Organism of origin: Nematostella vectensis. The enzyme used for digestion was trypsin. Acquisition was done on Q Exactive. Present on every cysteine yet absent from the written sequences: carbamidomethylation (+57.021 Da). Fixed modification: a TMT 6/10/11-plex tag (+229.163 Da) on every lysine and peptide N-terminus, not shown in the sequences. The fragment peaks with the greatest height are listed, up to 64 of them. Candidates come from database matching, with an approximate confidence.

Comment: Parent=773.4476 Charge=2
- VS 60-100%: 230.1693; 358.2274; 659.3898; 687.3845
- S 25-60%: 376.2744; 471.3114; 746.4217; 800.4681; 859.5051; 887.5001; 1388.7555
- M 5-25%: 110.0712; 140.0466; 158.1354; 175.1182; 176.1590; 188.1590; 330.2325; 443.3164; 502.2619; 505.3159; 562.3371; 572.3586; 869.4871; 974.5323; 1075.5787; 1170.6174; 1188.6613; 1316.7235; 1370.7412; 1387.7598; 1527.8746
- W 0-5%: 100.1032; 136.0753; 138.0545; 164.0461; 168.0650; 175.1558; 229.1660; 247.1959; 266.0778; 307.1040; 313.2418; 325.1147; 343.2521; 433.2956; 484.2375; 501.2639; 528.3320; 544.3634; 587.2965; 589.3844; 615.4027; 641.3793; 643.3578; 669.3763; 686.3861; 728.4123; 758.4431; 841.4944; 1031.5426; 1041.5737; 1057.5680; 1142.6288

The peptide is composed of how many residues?
The peptide is 10 residues long.

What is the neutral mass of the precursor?
Neutral mass: 1544.881 Da; formula: (m/z − 1.00728) × 2.

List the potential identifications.
QLTDLSPGEK
Certainty: 99%

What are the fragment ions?
- 376.2744: y1
- 505.3159: y2
- 562.3371: y3
- 659.3898: y4
- 746.4217: y5
- 859.5051: y6
- 974.5323: y7
- 1075.5787: y8
- 1188.6613: y9
- 358.2274: b1
- 471.3114: b2
- 572.3586: b3
- 687.3845: b4
- 800.4681: b5
- 887.5001: b6
- 1041.5737: b8
- 1170.6174: b9
- 641.3793: y4-H2O
- 728.4123: y5-H2O
- 841.4944: y6-H2O
- 1057.5680: y8-H2O
- 669.3763: b4-H2O
- 869.4871: b6-H2O
- 330.2325: a1
- 443.3164: a2
- 544.3634: a3
- 230.1693: cleaved tag

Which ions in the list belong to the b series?
b1, b2, b3, b4, b5, b6, b8 and b9.

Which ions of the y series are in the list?
y1, y2, y3, y4, y5, y6, y7, y8 and y9.

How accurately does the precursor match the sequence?
Taking 773.4481 as the calculated m/z, the error equals -0.6 ppm.